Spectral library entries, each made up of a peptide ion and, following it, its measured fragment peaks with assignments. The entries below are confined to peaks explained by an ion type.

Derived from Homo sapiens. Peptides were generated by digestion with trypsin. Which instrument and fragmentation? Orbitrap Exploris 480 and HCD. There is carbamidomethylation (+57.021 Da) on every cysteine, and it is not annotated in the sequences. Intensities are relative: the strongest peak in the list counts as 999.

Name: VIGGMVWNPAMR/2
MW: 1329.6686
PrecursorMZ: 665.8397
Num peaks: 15
175.119 137 y1
185.165 627 a2
213.160 161 b2
228.136 83 int(IGG)
246.092 70 int(GGM)
327.203 221 b4
345.157 127 int(GGMV)
458.244 87 b5
474.251 129 y4
588.297 151 y5
774.372 477 y6
873.442 282 y7
1004.479 105 y8
1061.503 109 y9
1118.525 999 y10
ID confidence: high, 99%